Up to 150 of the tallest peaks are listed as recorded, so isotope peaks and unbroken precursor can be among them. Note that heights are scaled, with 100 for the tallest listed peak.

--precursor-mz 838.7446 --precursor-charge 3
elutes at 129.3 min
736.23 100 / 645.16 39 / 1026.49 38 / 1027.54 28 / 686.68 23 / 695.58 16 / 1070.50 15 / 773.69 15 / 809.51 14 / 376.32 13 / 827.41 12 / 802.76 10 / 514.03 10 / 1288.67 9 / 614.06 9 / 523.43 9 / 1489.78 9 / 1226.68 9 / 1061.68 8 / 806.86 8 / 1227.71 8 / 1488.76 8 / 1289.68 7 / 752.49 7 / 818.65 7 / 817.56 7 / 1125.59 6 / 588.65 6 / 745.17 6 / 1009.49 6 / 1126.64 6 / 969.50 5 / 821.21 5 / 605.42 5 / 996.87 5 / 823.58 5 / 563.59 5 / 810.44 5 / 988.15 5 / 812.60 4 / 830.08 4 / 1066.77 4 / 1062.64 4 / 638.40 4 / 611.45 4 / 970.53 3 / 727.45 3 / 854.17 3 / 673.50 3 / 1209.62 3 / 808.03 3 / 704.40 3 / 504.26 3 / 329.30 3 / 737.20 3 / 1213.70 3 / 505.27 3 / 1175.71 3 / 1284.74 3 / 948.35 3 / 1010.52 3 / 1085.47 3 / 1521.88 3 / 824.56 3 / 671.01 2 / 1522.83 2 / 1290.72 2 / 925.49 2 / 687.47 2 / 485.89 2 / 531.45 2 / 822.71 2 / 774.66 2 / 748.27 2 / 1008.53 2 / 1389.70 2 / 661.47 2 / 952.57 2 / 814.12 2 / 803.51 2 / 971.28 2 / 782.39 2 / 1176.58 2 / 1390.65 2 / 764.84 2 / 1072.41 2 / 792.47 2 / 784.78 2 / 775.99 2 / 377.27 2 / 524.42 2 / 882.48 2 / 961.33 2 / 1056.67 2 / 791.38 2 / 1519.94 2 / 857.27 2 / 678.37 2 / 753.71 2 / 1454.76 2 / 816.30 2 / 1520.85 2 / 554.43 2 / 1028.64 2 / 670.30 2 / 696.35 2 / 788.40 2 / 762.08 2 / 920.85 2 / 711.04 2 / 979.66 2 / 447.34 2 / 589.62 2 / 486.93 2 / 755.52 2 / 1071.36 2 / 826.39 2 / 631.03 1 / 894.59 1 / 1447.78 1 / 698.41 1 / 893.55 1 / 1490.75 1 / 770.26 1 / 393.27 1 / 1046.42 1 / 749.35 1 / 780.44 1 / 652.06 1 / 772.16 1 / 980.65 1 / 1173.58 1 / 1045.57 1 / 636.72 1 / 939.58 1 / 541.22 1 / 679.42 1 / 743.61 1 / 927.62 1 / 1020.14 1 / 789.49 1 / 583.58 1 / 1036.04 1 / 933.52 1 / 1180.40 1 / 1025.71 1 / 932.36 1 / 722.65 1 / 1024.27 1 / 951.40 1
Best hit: (tmt)-VPDSC(cam)C(cam)INITVGC(cam)GNDFK(tmt) [near certain]
Molecular formula: C100[13C]8H174N26[15N]2O34S3; Matched intensity: 59%; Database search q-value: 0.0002; Source protein: CD63 antigen (Cd63, P41731); Organism: Mus musculus; Neutral mass: 2513.212 Da; Order not fixed by the main ion series: P2-I7
Explained peaks: 329.30 is b1, 376.32 is y1, 377.27 is y1 isotope, 514.03 is y7++, 523.43 is y2, 524.42 is y2 isotope, 614.06 is y9++, 638.40 is y3, 645.16 is b9++, 686.68 is b10-H2O++, 695.58 is b10++, 727.45 is y11++, 736.23 is b11-H2O++, 752.49 is y4, 773.69 is b12++, 809.51 is y5, 810.44 is y5 isotope, 969.50 is y6, 970.53 is y6 isotope, 1008.53 is y7-H2O, 1009.49 is y7-NH3, 1010.52 is y7-NH3 isotope, 1026.49 is y7, 1027.54 is y7 isotope, 1125.59 is y8, 1126.64 is y8 isotope, 1175.71 is b8, 1176.58 is b8 isotope, 1209.62 is y9-NH3, 1226.68 is y9, 1227.71 is y9 isotope, 1288.67 is b9, 1289.68 is b9 isotope, 1389.70 is b10, 1390.65 is b10 isotope, 1488.76 is b11, 1489.78 is b11 isotope

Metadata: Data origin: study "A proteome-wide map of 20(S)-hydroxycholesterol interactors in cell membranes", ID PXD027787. The sample derives from Mus musculus. Sample conditions: strain: NIH3T3; material: cell lysate; extract: biotinylated 20(S)-hydroxycholesterol probe pulldown; method: TMT6plex labelling, real-time search. The proteins underwent trypsin digestion. Fragmentation mode: CID. Low-resolution MS/MS; allow 0.5 m/z on fragment masses.